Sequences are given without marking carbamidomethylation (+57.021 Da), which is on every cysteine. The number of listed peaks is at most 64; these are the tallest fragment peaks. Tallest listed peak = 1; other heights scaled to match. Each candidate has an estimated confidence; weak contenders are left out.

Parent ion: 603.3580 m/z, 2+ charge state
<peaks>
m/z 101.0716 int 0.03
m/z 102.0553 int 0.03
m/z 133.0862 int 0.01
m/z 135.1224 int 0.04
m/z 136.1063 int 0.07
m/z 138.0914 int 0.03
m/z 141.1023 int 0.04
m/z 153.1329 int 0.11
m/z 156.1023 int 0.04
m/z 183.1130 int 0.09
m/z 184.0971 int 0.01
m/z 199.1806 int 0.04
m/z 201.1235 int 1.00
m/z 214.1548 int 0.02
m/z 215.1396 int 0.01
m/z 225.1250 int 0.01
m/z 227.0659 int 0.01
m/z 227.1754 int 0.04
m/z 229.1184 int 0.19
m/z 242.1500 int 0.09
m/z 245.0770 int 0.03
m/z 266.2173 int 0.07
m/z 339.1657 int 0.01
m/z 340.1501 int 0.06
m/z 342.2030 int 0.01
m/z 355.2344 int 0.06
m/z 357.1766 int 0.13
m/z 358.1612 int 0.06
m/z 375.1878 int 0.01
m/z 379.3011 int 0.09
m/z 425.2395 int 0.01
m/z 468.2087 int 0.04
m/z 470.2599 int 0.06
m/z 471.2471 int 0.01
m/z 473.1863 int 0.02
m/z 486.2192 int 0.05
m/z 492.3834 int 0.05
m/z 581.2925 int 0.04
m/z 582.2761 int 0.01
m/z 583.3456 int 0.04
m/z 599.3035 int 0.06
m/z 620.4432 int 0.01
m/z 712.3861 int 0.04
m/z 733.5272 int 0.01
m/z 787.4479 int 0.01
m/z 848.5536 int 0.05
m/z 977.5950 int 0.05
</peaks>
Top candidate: DLEDLQILIK[+6.0201] (prob. 0.99)
PTMs: a heavy SILAC label on K10; Chemical formula: C48[13C]6H94N12O18; Matched intensity: 82%; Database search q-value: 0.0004; Protein match: Aconitate hydratase, mitochondrial (Aco2, Q99KI0); Position in protein: 578-587; Organism: Mus musculus; Stretches of unproven order: D1-L2
Explained peaks:
<peaks>
m/z 101.0716 int 0.03 assignment immonium Q
m/z 102.0553 int 0.03 assignment immonium E
m/z 133.0862 int 0.01 assignment unknown
m/z 135.1224 int 0.04 assignment y1-H2O
m/z 136.1063 int 0.07 assignment y1-NH3
m/z 138.0914 int 0.03 assignment unknown
m/z 141.1023 int 0.04 assignment unknown
m/z 153.1329 int 0.11 assignment y1
m/z 156.1023 int 0.04 assignment unknown
m/z 183.1130 int 0.09 assignment unknown
m/z 184.0971 int 0.01 assignment unknown
m/z 199.1806 int 0.04 assignment internal-IL-CO
m/z 201.1235 int 1.00 assignment a2
m/z 214.1548 int 0.02 assignment internal-LQ-CO
m/z 215.1396 int 0.01 assignment unknown
m/z 225.1250 int 0.01 assignment unknown
m/z 227.0659 int 0.01 assignment internal-ED-H2O
m/z 227.1754 int 0.04 assignment internal-IL
m/z 229.1184 int 0.19 assignment b2
m/z 242.1500 int 0.09 assignment internal-LQ
m/z 245.0770 int 0.03 assignment internal-ED
m/z 266.2173 int 0.07 assignment y2
m/z 339.1657 int 0.01 assignment unknown
m/z 340.1501 int 0.06 assignment b3-H2O
m/z 342.2030 int 0.01 assignment unknown
m/z 355.2344 int 0.06 assignment internal-LQI
m/z 357.1766 int 0.13 assignment internal-DLQ
m/z 358.1612 int 0.06 assignment b3
m/z 375.1878 int 0.01 assignment unknown
m/z 379.3011 int 0.09 assignment y3
m/z 425.2395 int 0.01 assignment unknown
m/z 468.2087 int 0.04 assignment unknown
m/z 470.2599 int 0.06 assignment internal-DLQI
m/z 471.2471 int 0.01 assignment internal-LEDL
m/z 473.1863 int 0.02 assignment b4
m/z 486.2192 int 0.05 assignment internal-EDLQ
m/z 492.3834 int 0.05 assignment y4
m/z 581.2925 int 0.04 assignment unknown
m/z 582.2761 int 0.01 assignment unknown
m/z 583.3456 int 0.04 assignment unknown
m/z 599.3035 int 0.06 assignment unknown
m/z 620.4432 int 0.01 assignment y5
m/z 712.3861 int 0.04 assignment unknown
m/z 733.5272 int 0.01 assignment y6
m/z 787.4479 int 0.01 assignment unknown
m/z 848.5536 int 0.05 assignment y7
m/z 977.5950 int 0.05 assignment y8
</peaks>

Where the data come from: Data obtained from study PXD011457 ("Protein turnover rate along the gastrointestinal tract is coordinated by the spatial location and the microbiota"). Organism of origin: Mus musculus. Proteins were subjected to digestion with trypsin. Fragmentation technique: HCD.